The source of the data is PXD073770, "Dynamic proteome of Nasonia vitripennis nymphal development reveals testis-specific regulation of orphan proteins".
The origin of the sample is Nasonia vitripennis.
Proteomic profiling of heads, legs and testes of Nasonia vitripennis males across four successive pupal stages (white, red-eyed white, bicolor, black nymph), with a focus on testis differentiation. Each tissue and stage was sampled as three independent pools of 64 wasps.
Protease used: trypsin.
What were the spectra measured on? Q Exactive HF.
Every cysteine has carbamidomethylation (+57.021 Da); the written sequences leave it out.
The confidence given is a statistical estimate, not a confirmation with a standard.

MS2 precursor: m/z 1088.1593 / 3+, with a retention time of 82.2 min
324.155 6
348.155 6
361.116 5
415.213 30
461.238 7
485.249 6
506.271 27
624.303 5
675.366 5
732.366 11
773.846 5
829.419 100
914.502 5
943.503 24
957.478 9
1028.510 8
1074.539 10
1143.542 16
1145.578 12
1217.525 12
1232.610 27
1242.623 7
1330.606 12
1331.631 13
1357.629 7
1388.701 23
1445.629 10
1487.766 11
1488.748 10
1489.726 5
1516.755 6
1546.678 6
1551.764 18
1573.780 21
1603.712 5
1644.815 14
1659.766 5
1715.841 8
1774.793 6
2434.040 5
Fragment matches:
506.271  y4
732.366  y6
829.419  y7
415.213  y7^2+
957.478  y8
1028.510  y9
1143.542  y10
1242.623  y11
1357.629  y12
1603.712  y14
1217.525  b11
1330.606  b12
1445.629  b13
1546.678  b14
773.846  b14^2+
1659.766  b15
1774.793  b16
2434.040  b22
324.155  internal-PPE
Likeliest peptide: AADWVFSHSSELDTLDMDVDAQPPEPSFR (99%)
Protein: Ubiquitin carboxyl-terminal hydrolase (100122689, A0A7M7TC85) | Order taken from the database: A1-E11, P24-E25, P26-R29